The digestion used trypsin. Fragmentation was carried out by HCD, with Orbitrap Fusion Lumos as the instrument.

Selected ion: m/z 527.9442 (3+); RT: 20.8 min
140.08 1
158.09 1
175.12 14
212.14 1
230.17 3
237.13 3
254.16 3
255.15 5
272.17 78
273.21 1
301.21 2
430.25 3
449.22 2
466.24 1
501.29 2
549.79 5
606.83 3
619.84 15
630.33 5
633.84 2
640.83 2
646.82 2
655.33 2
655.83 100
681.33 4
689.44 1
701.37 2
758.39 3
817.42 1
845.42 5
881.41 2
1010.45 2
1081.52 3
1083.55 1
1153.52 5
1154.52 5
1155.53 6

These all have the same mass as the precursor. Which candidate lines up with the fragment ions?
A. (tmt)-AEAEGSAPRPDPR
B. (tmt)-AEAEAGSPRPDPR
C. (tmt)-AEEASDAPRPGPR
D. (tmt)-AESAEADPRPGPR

Best fit: B

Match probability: 0.99
Fragment assignments: y(1) +R = 175.12, y(2) +P = 272.17, b(1) +(tmt)-A = 301.21, b(2) +E = 430.25, b(3) +A = 501.29, b(4) +E = 630.33, b(5) +A = 701.37, b(6) +G = 758.39, b(7) +S = 845.42, b(9)^2+ +PR = 549.79, b(11)^2+ +PD = 655.83, y(1)-NH3 = 158.09, y(2)-H2O = 254.16, y(2)-NH3 = 255.15, y(4)-H2O = 466.24, b(11)-H2O^2+ = 646.82, a(1) = 273.21, a(7) = 817.42, whole tag = 230.17